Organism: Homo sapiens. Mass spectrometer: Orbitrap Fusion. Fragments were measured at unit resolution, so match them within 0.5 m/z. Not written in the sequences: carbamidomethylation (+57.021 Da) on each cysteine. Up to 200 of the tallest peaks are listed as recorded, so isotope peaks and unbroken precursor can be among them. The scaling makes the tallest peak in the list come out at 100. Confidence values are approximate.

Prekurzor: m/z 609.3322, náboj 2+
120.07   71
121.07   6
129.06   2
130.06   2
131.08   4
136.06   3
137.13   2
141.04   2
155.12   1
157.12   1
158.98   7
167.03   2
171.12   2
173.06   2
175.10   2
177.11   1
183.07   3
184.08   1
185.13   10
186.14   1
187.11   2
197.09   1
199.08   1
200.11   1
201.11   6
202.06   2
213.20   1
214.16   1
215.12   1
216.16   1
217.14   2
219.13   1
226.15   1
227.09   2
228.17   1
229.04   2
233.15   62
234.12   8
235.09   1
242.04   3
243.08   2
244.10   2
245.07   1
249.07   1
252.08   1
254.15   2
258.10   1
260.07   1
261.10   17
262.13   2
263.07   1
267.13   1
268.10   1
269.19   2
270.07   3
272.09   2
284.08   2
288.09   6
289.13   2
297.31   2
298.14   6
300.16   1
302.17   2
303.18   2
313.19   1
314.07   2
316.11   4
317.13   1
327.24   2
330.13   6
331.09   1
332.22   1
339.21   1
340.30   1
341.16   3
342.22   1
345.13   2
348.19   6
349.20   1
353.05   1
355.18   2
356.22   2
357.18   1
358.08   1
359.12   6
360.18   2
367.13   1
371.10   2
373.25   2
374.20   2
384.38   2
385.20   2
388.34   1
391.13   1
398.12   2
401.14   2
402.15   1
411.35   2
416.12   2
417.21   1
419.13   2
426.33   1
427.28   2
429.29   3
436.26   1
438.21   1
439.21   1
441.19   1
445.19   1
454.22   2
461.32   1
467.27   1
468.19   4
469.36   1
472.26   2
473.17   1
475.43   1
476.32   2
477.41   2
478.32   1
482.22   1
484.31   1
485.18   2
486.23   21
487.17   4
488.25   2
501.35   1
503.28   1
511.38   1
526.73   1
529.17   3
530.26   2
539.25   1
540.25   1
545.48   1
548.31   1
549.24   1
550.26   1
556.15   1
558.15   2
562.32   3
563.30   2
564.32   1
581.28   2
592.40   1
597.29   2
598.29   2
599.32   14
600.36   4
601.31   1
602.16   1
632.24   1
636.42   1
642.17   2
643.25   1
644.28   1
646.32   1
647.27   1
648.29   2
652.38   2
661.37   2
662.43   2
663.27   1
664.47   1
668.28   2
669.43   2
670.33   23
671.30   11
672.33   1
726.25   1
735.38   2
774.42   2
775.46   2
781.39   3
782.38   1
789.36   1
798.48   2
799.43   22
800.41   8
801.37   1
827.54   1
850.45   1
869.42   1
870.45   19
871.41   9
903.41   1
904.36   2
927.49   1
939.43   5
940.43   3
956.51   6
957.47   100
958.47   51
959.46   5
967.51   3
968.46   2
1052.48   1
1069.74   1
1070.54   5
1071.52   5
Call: FLSAEAIGIMR[Label:13C(6)15N(4)]
Est. probability: 99%
Elemental formula: C48[13C]6H90N10[15N]4O15S; Theoretical neutral mass: 1216.6513 Da; Matched intensity: 52%; Residues the ladder does not order: none
Peak labels:
y1: 185.13
y2: 316.11
y3: 429.29
y4: 486.23
y5: 599.32
y6: 670.33
y7: 799.43
y8: 870.45
y9: 957.47
y10: 1070.54
b2: 261.10
b3: 348.19
y1-H2O: 167.03
y2-H2O: 298.14
y4-H2O: 468.19
y7-H2O: 781.39
y9-H2O: 939.43
b3-H2O: 330.13
a2: 233.15
y4-H2O iso1: 469.36
y4 iso1: 487.17
y6 iso1: 671.30
y7-H2O iso1: 782.38
y7 iso1: 800.41
y8 iso1: 871.41
y9 iso1: 958.47